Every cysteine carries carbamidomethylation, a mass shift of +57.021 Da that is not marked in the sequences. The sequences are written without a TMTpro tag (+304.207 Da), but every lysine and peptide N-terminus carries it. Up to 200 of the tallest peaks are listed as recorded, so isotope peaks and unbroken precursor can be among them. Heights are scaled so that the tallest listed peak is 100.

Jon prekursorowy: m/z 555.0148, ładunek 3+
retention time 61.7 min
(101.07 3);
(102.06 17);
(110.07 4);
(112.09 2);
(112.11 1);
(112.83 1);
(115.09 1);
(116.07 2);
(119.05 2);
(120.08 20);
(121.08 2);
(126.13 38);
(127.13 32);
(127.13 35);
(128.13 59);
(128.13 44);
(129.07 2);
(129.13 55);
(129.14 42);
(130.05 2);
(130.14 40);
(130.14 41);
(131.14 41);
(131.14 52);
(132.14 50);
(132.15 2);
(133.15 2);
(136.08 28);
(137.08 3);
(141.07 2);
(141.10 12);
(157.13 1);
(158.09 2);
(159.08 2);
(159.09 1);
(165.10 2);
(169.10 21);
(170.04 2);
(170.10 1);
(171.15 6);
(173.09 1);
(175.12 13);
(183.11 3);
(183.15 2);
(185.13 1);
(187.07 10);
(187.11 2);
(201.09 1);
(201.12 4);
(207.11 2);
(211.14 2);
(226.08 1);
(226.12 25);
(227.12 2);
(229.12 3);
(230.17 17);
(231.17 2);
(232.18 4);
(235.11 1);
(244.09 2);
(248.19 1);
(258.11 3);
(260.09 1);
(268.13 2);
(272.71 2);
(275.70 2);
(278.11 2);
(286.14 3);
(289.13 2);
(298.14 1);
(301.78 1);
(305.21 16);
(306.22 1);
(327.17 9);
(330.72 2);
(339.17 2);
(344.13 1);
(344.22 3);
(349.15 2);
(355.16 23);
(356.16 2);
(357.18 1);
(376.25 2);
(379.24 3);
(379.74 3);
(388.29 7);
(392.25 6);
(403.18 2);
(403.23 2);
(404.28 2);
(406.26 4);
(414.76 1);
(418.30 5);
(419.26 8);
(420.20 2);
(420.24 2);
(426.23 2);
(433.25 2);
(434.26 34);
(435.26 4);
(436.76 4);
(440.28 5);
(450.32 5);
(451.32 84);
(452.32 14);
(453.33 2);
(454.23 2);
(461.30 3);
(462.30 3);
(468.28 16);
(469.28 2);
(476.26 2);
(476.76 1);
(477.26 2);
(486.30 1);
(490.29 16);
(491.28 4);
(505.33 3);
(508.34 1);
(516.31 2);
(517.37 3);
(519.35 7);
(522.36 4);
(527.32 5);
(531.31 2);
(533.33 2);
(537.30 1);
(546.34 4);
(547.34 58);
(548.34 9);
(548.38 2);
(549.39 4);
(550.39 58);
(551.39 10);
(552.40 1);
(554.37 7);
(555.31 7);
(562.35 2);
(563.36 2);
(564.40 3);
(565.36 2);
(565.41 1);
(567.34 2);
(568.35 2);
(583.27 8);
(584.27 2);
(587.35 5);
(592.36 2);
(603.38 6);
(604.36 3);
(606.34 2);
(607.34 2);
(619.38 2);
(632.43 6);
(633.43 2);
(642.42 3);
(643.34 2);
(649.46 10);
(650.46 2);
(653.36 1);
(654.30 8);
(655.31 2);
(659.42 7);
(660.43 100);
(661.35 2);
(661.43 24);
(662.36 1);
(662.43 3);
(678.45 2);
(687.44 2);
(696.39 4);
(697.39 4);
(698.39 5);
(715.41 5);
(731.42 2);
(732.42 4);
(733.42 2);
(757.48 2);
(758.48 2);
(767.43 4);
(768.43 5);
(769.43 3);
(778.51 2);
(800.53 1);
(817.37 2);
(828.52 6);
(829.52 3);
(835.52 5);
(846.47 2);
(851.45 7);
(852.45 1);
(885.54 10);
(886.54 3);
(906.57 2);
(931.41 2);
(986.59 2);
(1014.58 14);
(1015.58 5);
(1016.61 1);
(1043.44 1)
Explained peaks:
  101.07 internal AG-CO
  102.06 E immonium
  126.13 tag reporter
  127.13 tag reporter
  127.13 tag reporter
  128.13 tag reporter
  128.13 tag reporter
  129.07 internal AG
  129.13 tag reporter
  129.14 tag reporter
  130.14 tag reporter
  130.14 tag reporter
  131.14 tag reporter
  131.14 tag reporter
  132.14 tag reporter
  132.15 tag reporter
  133.15 tag reporter
  141.10 internal PA-CO
  159.08 internal GE-CO
  169.10 internal PA
  170.10 internal PA isotope
  183.15 internal LP-CO
  187.07 internal GE
  201.12 internal EV-CO
  211.14 internal LP
  226.12 internal PAG
  227.12 internal PAG isotope
  229.12 internal EV
  258.11 internal AGE
  268.13 internal GEV-H2O
  275.70 y2++
  286.14 internal GEV
  305.21 tag ion
  306.22 tag ion isotope
  355.16 internal PAGE
  356.16 internal PAGE isotope
  357.18 internal AGEV
  406.26 a1
  434.26 b1
  435.26 b1 isotope
  451.32 y1
  452.32 y1 isotope
  453.33 y1 2nd isotope
  454.23 internal PAGEV
  519.35 a2
  547.34 b2
  550.39 y2
  551.39 y2 isotope
  552.40 y2 2nd isotope
  632.43 a3
  633.43 a3 isotope
  642.42 b3-H2O
  649.46 y3
  650.46 y3 isotope
  660.43 b3
  661.43 b3 isotope
  662.43 b3 2nd isotope
  757.48 b4
  758.48 b4 isotope
  778.51 y4
  800.53 a5
  828.52 b5
  829.52 b5 isotope
  835.52 y5
  885.54 b6
  886.54 b6 isotope
  906.57 y6
  986.59 y7-NH3
  1014.58 b7
  1015.58 b7 isotope
Sequence: EILPAGEVVK
Estimated confidence: 99%
Elemental formula: C64[13C]14H133N13[15N]4O21
Precursor mass error: +0.8 ppm
Matched intensity: 72%
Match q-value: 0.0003
Looks chimeric with: NALENYAYNMR, 3+, precursor 554.95. Ions: y1 175.12, y3 420.20, b2 490.29, y4 583.27, b3 603.38, y5 654.30, b4 732.42, y6 817.37, b5 846.47, y7 931.41

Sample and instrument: In terms of species, the sample is from Arabidopsis thaliana. Experimental condition: material: seedlings; medium: MS solid medium. Digestion enzyme: trypsin. Fragment spectra were generated by HCD and measured on Q Exactive HF.